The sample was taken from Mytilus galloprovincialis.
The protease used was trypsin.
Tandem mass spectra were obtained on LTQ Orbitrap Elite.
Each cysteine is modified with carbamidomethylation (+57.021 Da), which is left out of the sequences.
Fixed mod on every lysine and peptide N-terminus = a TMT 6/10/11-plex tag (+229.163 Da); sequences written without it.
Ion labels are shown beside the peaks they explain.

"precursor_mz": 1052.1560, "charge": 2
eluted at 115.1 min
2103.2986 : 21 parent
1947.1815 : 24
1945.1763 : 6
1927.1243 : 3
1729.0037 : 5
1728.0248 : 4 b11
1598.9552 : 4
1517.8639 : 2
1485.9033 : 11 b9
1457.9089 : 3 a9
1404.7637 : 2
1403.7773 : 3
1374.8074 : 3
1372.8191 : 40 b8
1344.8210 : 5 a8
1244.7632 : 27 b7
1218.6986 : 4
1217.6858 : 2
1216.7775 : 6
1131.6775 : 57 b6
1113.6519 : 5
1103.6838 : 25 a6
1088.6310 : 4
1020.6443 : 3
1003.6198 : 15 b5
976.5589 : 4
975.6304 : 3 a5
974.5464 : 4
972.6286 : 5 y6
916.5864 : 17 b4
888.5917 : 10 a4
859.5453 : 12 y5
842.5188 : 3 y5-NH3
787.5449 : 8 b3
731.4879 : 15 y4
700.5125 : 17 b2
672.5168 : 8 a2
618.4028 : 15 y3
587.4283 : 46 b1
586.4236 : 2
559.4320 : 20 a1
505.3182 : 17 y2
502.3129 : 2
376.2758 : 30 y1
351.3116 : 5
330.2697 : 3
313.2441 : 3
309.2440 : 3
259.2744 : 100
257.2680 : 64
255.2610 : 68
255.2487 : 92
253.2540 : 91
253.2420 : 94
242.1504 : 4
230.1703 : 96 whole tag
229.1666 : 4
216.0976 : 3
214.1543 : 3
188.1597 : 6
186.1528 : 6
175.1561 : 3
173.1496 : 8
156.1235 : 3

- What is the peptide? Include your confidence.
  * KISESQIQLLEK, probability 99%

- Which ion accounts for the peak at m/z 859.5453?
  m/z 859.5453 is due to y5, that is, the last 5 residues (QLLEK), charge 1+.